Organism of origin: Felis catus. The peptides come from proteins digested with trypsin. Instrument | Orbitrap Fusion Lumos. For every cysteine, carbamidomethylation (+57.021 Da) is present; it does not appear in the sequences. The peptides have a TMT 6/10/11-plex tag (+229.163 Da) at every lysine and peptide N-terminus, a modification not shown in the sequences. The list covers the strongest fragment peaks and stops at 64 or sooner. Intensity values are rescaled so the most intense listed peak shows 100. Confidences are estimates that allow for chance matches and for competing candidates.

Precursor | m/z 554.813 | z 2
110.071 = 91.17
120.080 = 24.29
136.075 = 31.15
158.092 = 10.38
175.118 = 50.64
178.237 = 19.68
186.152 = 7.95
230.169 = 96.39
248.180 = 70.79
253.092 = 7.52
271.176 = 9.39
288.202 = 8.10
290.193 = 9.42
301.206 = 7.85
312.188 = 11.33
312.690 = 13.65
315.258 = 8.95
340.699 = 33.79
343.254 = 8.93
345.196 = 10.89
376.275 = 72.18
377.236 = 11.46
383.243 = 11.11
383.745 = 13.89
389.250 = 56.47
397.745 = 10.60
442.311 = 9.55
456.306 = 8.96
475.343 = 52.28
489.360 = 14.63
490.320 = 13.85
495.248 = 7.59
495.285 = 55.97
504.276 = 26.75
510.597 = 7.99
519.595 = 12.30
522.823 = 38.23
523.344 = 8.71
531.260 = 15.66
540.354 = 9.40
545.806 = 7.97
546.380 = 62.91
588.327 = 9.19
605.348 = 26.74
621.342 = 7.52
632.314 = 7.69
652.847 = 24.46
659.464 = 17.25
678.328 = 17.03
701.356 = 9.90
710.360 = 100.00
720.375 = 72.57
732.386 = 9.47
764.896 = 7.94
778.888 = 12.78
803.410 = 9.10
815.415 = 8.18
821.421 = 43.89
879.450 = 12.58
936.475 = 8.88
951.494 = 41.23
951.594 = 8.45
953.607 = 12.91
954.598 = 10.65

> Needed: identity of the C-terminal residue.
Residue: arginine (R).

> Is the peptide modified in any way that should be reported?
The answer is no.

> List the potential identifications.
FIDDTLR, probability 99%

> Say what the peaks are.
120.080  immonium F
158.092  y1-NH3+
175.118  y1+
230.169  tag ion
271.176  y2-NH3+
288.202  y2+
377.236  b1+
389.250  y3+
490.320  b2+
504.276  y4+
545.806  precursor-H2O++
605.348  b3+
720.375  b4+
732.386  y6+
803.410  b5-H2O+
821.421  b5+

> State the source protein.
Phosphoinositide phospholipase C (PLCG2, A0ABI7WHM1), residues 349 to 355.

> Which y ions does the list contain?
y1, y2, y3, y4 and y6.

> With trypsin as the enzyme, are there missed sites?
No missed cleavages.

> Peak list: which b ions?
b1, b2, b3, b4 and b5.